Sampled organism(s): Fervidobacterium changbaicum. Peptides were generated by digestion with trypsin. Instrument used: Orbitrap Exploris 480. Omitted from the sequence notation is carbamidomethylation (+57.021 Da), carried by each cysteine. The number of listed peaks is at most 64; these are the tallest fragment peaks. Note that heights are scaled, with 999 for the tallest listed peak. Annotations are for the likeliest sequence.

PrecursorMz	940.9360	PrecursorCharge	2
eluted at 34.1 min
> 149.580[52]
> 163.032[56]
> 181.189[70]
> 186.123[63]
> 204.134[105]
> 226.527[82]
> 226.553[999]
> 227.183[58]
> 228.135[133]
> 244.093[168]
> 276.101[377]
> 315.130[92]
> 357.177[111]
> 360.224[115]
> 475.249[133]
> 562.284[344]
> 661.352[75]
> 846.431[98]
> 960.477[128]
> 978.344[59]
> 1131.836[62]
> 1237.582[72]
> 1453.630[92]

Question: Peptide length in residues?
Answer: It has 18 residues.

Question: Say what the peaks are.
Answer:
m/z 204.13: y2 +GK
m/z 360.22: y4 +GV
m/z 475.25: y5 +N(+0.98)
m/z 562.28: y6 +S
m/z 661.35: y7 +V
m/z 846.43: y9 +NA
m/z 960.48: y10 +N
m/z 1237.58: y12 +NY
m/z 228.14: b2 +IN
m/z 357.18: b3 +E
m/z 186.12: y2-H2O
m/z 315.13: int(NEA)

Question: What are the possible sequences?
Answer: {"INEASENYNNAVSN(+0.98)GVGK": 0.98}

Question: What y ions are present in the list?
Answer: y2, y4, y5, y6, y7, y9, y10 and y12.

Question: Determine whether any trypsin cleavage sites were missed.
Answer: The peptide contains none.

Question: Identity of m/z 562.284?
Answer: What appears at m/z 562.284 is y6, namely the last 6 residues (SNGVGK), charge 1+.